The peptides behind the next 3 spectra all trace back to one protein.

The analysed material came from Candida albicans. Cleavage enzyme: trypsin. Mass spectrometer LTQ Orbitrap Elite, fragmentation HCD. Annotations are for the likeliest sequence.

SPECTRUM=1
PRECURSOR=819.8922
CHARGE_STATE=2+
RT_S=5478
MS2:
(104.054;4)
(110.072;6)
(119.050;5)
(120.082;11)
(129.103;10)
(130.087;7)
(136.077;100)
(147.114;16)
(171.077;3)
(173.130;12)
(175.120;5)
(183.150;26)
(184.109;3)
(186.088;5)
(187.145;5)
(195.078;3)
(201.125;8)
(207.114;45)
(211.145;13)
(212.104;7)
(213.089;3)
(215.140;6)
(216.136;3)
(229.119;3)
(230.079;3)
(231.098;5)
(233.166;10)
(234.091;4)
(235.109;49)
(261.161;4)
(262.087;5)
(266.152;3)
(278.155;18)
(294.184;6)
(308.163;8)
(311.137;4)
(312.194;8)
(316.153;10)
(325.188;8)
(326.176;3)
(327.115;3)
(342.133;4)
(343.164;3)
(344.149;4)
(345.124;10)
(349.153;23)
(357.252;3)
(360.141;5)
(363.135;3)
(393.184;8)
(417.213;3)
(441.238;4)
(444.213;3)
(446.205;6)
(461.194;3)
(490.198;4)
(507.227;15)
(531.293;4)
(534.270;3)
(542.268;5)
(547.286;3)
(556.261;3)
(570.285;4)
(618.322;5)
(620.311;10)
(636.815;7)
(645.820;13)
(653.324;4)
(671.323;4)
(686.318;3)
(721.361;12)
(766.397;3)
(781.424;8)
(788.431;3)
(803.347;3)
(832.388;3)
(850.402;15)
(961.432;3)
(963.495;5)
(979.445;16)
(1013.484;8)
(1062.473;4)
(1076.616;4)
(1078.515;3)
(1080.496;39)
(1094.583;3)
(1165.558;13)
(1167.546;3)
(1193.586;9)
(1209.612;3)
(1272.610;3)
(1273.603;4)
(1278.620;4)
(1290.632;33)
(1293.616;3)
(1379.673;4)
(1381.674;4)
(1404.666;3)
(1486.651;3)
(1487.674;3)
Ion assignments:
ion	m/z
imm M	104.054
y1-H2O	129.103
y1-NH3	130.087
imm Y	136.077
y1	147.114
internal PL-CO	183.150
internal NP-CO	184.109
internal AN	186.088
internal LT-CO	187.145
a2	207.114
internal PL	211.145
internal NP	212.104
internal TE-H2O	213.089
internal LT	215.140
internal ND	230.079
internal TE	231.098
b2	235.109
y2	278.155
internal PLT-H2O	294.184
internal PLT	312.194
internal NPL	325.188
internal TEE-H2O	342.133
internal LND	343.164
b3	349.153
internal TEE	360.141
y3	393.184
internal PLTE	441.238
internal TLND	444.213
b4	446.205
internal TEET	461.194
y4-NH3	490.198
y4	507.227
b5-NH3	542.268
y5	620.311
y11-H2O^2+	636.815
y11^2+	645.820
y6	721.361
y7-H2O	832.388
y7	850.402
y8-H2O	961.432
y8	979.445
y9	1080.496
y10	1193.586
y11-NH3	1273.603
y11	1290.632
y12	1404.666
Peptide candidates:
#1 YANPLTEETLNDMK [0.99]
Probable co-eluting peptide: C[+57.0215]TTISDTMISAAVDR, charge 2, m/z 820.89; its peaks: y1 175.120, b2 262.087, b3 363.135, y5 531.293, y6 618.322, y9 963.495, y11 1165.558

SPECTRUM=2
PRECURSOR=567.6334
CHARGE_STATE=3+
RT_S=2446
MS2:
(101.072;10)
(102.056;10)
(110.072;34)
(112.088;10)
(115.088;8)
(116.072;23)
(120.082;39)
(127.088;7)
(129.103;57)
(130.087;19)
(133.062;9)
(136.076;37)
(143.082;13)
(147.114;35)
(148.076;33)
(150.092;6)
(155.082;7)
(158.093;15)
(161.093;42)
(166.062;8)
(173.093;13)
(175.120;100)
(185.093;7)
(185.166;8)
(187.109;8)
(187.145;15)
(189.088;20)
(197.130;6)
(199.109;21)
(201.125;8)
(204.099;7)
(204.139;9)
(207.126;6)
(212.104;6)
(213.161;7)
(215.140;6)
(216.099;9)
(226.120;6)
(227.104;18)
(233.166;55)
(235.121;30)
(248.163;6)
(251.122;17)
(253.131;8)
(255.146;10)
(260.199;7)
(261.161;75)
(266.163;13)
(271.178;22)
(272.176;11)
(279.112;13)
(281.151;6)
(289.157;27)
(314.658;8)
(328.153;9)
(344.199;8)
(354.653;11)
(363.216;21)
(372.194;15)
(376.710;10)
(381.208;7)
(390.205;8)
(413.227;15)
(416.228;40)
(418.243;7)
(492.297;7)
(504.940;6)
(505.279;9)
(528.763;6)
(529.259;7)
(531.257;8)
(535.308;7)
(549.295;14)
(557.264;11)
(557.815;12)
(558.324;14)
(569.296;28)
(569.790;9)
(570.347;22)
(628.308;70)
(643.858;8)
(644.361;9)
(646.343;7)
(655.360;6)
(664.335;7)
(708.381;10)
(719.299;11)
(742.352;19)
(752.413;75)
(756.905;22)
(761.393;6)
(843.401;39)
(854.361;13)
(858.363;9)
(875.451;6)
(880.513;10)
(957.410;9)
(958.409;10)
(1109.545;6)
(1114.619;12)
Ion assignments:
ion	m/z
imm E	102.056
imm H	110.072
imm R-NH3	112.088
imm F	120.082
imm Y	136.076
y1-NH3	158.093
a2	161.093
y1	175.120
b2	189.088
internal PET	328.153
internal PHK	363.216
y6^2+	376.710
y4	492.297
y13^3+	504.940
y13^3+ 13C	505.279
y9^2+	557.815
y11^2+	643.858
y11^2+ 13C	644.361
y5	655.360
y12^2+	708.381
y6	752.413
y13^2+	756.905
y7	880.513
y9	1114.619
Peptide candidates:
#1 TSPETAPHKPYVAFR [0.99]

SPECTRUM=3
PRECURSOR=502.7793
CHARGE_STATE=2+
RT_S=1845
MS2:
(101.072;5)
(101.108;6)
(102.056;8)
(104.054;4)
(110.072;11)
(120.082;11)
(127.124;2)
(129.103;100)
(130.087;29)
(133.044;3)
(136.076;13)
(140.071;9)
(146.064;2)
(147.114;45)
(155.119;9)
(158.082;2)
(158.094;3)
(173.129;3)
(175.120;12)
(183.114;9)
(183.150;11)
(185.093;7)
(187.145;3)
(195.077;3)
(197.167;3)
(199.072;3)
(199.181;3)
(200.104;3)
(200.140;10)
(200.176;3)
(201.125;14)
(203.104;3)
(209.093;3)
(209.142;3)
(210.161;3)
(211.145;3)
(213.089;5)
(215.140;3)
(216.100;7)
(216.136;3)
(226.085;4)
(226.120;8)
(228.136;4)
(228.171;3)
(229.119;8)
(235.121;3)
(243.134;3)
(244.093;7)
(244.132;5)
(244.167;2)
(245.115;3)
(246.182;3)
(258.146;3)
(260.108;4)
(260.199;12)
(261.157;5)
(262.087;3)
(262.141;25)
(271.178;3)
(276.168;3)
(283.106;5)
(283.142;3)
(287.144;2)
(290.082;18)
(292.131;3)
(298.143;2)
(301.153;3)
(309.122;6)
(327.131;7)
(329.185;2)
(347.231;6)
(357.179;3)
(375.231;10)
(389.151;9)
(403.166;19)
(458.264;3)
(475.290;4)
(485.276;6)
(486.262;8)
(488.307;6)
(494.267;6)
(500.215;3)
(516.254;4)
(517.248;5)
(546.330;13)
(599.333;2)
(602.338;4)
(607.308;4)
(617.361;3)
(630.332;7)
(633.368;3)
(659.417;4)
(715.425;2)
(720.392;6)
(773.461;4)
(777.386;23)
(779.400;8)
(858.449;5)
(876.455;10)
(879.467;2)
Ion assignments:
ion	m/z
a1	101.108
imm E	102.056
y1-H2O	129.103
y1-NH3	130.087
imm C(cam)	133.044
y1	147.114
a2	200.176
b2-H2O	210.161
b2-NH3	211.145
b2	228.171
y2-H2O	244.132
y2-NH3	245.115
y2	262.141
y3	375.231
internal VC[+57.0215]E	389.151
internal C[+57.0215]EI	403.166
y4	488.307
precursor-NH3^2+	494.267
b4-NH3	500.215
internal C[+57.0215]EIL	516.254
b4	517.248
y5-H2O	599.333
a5	602.338
y5	617.361
b5	630.332
y6	777.386
b7	858.449
y7	876.455
Peptide candidates:
#1 KVC[+57.0215]EILDK [0.99]

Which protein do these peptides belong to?
Ferrochelatase (HEM15, Q59U72).

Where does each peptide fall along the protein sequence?
KVCEILDK (104-111), TSPETAPHKPYVAFR (112-126), YANPLTEETLNDMK (127-140).

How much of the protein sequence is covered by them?
37 of its 386 residues (10%).